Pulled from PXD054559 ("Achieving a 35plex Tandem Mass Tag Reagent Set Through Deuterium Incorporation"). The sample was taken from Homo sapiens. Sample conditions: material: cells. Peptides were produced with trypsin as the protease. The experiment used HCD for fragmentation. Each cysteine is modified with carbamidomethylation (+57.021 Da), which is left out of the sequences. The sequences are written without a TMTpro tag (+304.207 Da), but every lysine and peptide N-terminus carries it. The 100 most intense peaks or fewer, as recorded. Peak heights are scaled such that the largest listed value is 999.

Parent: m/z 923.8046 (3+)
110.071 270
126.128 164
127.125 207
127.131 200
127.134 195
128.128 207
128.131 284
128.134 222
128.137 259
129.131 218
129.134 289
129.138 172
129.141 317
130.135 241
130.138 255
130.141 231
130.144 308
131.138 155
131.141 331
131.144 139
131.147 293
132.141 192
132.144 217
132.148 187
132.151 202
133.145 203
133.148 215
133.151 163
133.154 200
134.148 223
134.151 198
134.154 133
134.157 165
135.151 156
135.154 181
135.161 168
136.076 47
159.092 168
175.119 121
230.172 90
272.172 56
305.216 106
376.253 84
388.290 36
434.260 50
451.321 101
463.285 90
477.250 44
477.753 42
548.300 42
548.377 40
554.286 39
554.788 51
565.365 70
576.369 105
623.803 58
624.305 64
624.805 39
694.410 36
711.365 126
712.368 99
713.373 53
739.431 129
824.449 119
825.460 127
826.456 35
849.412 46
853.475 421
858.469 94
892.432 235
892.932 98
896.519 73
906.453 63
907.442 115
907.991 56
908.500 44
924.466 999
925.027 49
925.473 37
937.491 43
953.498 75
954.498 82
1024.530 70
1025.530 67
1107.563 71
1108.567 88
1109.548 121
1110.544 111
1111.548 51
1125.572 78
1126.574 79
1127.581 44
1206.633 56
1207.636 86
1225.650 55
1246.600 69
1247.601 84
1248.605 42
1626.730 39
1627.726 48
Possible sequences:
1. ENYLEATVWIHGDNEENK - 0.99
Mods: only the fixed ones
Elemental formula: C110[13C]14H187N27[15N]4O40
Calculated mass: 2768.3903 Da
Share of listed intensity explained: 74%
Bonds covered: 13 of 17
Protein's organism: Homo sapiens
Neutral mass: 2768.392 Da
Matched peaks: 110.071 is imm H; 126.128 is reporter; 127.125 is reporter; 127.131 is reporter; 127.134 is reporter; 128.128 is reporter; 128.131 is reporter; 128.134 is reporter; 128.137 is reporter; 129.131 is reporter; 129.134 is reporter; 129.138 is reporter; 129.141 is reporter; 130.135 is reporter; 130.138 is reporter; 130.141 is reporter; 130.144 is reporter; 131.138 is reporter; 131.141 is reporter; 131.144 is reporter; 131.147 is reporter; 132.141 is reporter; 132.144 is reporter; 132.148 is reporter; 132.151 is reporter; 133.145 is reporter; 133.148 is reporter; 133.151 is reporter; 133.154 is reporter; 134.148 is reporter; 134.151 is reporter; 134.154 is reporter; 134.157 is reporter; 135.151 is reporter; 135.154 is reporter; 135.161 is reporter; 136.076 is imm Y; 159.092 is imm W; 305.216 is cleaved tag; 434.260 is b1; 451.321 is y1; 548.300 is b2; 565.365 is y2; 623.803 is y8^2; 624.305 is y8^2 13C; 624.805 is y8^2 13C2; 694.410 is y3; 711.365 is b3; 712.368 is b3 13C; 713.373 is b3 13C2; 824.449 is b4; 937.491 is y5; 953.498 is b5; 954.498 is b5 13C; 1024.530 is b6; 1025.530 is b6 13C; 1107.563 is b7-H2O; 1108.567 is b7-H2O 13C; 1109.548 is y7; 1110.544 is y7 13C; 1111.548 is y7 13C2; 1125.572 is b7; 1126.574 is b7 13C; 1127.581 is b7 13C2; 1206.633 is b8-H2O; 1246.600 is y8; 1247.601 is y8 13C; 1248.605 is y8 13C2